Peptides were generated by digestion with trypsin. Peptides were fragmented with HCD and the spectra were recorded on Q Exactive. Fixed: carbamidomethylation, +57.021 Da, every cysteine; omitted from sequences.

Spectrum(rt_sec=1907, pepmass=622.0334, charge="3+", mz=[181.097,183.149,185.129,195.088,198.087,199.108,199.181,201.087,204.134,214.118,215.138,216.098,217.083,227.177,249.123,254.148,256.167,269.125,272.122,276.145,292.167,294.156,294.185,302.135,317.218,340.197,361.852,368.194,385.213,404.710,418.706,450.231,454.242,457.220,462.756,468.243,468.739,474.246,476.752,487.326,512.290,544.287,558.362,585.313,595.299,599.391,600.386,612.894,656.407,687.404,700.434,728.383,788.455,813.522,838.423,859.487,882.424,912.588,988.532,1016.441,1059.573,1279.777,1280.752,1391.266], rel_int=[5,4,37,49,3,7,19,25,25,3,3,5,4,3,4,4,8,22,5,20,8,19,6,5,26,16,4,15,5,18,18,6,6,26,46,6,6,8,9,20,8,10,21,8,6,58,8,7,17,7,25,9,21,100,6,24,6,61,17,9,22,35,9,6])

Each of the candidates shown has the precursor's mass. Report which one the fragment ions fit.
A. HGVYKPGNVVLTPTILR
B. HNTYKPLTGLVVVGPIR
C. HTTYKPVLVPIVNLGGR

HGVYKPGNVVLTPTILR, candidate A. Matched ions (b and y): 10 for A, 0 for B and 2 for C.

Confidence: confident
Peak labels: 599.391 = y(5); 700.434 = y(6); 813.522 = y(7); 912.588 = y(8); 1279.777 = y(12); 195.088 = b(2); 294.156 = b(3); 457.220 = b(4); 585.313 = b(5); 476.752 = b(9)^2; 276.145 = b(3)-H2O; 418.706 = b(8)-NH3^2; 468.243 = b(9)-NH3^2; 181.097 = internal TP-H2O; 199.108 = internal TP; 199.181 = internal IL-CO; 214.118 = internal NV; 215.138 = internal LT; 227.177 = internal IL; 269.125 = internal PGN; 292.167 = internal YK; 368.194 = internal PGNV